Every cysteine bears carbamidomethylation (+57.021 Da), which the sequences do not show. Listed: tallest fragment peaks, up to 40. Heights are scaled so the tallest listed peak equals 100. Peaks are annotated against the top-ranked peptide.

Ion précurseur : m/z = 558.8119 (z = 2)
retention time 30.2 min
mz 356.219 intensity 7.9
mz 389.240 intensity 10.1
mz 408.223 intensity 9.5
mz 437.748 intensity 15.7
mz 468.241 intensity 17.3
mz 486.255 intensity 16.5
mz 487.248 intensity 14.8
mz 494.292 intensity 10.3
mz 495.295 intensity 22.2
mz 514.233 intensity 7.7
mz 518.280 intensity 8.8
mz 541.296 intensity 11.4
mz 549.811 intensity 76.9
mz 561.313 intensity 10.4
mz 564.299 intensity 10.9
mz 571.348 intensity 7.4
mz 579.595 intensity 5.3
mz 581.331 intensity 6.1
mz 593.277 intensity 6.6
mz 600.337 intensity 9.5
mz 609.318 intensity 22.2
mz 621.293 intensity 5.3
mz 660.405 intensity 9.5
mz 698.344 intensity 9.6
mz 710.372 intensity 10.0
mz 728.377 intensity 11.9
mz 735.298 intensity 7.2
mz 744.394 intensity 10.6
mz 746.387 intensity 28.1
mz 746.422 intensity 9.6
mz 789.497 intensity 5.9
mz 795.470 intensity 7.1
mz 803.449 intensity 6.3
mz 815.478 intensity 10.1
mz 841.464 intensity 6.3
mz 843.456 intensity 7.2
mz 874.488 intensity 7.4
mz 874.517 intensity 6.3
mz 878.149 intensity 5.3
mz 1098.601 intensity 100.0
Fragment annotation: y3 = 389.240, y4 = 518.280, y6 = 746.387, y7 = 874.488, y7^2 = 437.748, y8^2 = 494.292, b4 = 486.255, b6 = 728.377, b7 = 841.464, b4-H2O = 468.241, b5-H2O = 581.331, b6-H2O = 710.372, p-H2O^2 = 549.811, int LEI = 356.219
Candidate: EIKDLEIEK 99%
Monoisotopic mass: 1115.6074 Da
Matched intensity: 41%
Bond coverage: 7 of 8
Residues the ladder does not order: E8-K9

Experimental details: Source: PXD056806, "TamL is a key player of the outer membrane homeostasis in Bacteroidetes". The sample analysed here came from Flavobacterium johnsoniae. Experimental condition: medium: CYE medium. The protein sample was treated with trypsin for digestion. Mass spectrometer used: timsTOF Pro.